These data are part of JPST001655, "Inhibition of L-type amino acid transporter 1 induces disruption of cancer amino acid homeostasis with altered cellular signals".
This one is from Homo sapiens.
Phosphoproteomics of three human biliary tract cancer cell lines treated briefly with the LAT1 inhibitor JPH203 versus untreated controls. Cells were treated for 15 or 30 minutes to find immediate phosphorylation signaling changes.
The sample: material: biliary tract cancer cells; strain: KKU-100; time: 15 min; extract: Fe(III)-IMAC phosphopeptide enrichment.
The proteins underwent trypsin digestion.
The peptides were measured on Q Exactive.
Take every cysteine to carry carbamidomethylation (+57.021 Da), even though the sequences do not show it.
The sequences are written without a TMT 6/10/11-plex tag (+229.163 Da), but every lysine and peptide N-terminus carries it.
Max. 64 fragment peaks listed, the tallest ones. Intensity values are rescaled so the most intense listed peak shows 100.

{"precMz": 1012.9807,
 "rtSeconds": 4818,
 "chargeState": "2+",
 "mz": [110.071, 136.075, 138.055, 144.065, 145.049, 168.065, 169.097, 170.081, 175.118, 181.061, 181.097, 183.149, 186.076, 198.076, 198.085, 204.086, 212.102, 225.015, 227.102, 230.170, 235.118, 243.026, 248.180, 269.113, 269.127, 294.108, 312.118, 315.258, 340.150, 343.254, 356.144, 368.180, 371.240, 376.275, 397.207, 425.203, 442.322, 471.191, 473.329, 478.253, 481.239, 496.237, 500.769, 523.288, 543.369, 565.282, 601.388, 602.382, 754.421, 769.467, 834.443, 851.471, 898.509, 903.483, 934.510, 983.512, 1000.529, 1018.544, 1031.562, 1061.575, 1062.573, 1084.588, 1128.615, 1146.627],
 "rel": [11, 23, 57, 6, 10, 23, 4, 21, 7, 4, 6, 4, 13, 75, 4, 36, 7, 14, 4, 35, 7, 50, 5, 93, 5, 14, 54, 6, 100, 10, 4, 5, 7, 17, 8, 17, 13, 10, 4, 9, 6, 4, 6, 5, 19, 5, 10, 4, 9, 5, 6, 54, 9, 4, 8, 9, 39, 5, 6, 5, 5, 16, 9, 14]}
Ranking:
1) RPLPCM[Oxidation]T[Phospho]Y[Phospho]QPK | probable, 90%
PTMs: oxidation on M6, phosphorylation on T7 and phosphorylation on Y8
Formula: C77[13C]8H141N19[15N]2O27P2S2
Taxon: Homo sapiens
Observed mass: 2023.947 Da
Stretches of unproven order: R1-M6, T7-Y8
Explained peaks: [(136.075, "Imm-Y"), (230.170, "intact tag"), (376.275, "y1"), (473.329, "y2"), (500.769, "b6++"), (601.388, "y3"), (1000.529, "b6")]